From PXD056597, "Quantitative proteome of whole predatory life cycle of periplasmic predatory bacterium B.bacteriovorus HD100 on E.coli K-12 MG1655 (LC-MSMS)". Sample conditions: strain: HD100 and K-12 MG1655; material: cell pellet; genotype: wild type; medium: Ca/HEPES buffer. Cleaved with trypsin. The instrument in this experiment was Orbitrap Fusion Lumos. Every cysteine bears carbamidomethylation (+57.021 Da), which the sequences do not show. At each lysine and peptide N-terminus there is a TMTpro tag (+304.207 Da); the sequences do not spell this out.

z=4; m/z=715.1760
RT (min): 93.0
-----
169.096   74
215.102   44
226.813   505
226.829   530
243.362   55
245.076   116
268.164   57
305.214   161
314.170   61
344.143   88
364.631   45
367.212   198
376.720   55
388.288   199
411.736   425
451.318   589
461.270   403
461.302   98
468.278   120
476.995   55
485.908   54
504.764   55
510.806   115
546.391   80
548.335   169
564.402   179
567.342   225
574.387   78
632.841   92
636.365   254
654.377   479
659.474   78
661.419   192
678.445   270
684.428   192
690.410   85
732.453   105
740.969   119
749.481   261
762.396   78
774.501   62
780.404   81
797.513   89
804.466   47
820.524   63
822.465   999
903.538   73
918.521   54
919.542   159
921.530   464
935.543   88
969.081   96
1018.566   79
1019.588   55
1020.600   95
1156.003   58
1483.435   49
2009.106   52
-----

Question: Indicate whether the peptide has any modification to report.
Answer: Negative.

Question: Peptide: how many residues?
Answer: Length: 18 residues.

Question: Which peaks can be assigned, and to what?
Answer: b5 822.465, y1 451.318, b3 654.377, b6 921.530, y3 678.445, y4 749.481, b3-H2O 636.365, b2 567.342, y7²⁺ 684.428, y3-NH3 661.419, y2 564.402, KD internal 548.335, whole tag 305.214, y11²⁺ 919.542, b1 468.278, y8²⁺ 740.969, DE internal 245.076, y4-NH3 732.453, y12²⁺ 969.081, b7 1020.600, y9²⁺ 797.513, VDE internal 344.143, y6 935.543, KDAA internal 690.410, y2-H2O 546.391, LLK internal 659.474, PA internal 169.096, y5 820.524, LLKD internal 774.501, VVD internal 314.170, PAV internal 268.164, b13²⁺ 1019.588, y6-NH3 918.521, VD internal 215.102

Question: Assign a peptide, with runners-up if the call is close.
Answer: YVSPAVVDELLKDAANLK
Match confidence: 99%

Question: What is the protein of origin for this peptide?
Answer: Adenylate cyclase (cyaK, Q6MJX6), residues 599 to 616.

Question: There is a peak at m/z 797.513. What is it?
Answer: The signal at m/z 797.513 is annotated y9²⁺: the last 9 residues (LLKDAANLK), charge 2+.

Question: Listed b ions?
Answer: b1, b2, b3, b5, b6, b7 and b13.

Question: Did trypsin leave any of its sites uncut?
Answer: Yes; the enzyme missed 1, after K12.